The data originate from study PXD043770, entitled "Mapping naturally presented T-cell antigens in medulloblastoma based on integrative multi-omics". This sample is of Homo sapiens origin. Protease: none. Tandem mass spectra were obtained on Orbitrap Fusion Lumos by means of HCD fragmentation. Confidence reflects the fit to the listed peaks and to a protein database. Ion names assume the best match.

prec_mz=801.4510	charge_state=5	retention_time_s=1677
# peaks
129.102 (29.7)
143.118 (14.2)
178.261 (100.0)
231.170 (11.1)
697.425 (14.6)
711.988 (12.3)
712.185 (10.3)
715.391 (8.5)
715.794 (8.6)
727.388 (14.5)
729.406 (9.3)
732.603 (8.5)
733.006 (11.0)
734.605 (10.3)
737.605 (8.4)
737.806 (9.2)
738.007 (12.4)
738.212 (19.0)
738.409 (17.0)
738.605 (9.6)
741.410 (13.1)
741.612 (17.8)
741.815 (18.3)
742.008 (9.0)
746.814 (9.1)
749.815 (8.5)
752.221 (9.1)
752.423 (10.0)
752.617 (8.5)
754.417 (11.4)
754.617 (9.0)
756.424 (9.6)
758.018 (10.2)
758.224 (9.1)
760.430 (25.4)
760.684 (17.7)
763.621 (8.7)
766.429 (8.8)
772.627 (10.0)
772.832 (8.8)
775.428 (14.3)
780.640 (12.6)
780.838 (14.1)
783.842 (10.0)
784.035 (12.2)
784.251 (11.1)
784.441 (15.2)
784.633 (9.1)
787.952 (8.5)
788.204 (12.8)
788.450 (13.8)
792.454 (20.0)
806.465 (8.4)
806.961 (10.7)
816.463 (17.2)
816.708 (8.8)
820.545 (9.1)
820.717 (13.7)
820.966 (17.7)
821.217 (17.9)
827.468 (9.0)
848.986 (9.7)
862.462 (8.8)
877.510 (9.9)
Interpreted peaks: -
Best candidate: no peptide assigned